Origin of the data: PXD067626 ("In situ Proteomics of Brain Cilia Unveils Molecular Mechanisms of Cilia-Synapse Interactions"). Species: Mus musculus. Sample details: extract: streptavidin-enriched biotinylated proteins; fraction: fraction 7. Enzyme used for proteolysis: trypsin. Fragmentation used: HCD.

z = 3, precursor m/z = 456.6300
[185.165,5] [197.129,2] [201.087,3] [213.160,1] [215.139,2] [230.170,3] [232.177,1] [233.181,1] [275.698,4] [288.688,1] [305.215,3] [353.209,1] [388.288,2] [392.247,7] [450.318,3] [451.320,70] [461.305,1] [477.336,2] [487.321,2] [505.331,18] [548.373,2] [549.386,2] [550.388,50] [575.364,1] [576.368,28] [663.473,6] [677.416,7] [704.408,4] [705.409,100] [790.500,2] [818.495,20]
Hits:
- (tmtpro)-SLAEIVK(tmtpro): 0.98
Elemental formula: C50[13C]14H112N10[15N]4O17
Error: +0.1 ppm
Backbone bonds with an ion: 6 of 6
Source protein: V-type proton ATPase subunit C 1 (Atp6v1c1, Q9Z1G3)
Residues: 165-171
Stretches of unproven order: none
Marked peaks:
y1	451.320
y2	550.388
y2++	275.698
y3	663.473
b1	392.247
b2	505.331
b3	576.368
b4	705.409
b5	818.495
b2-H2O	487.321
a2	477.336
a3	548.373
a4	677.416
a5	790.500
int(IV-CO)	185.165
int(AE)	201.087
int(IV)	213.160
intact tag	305.215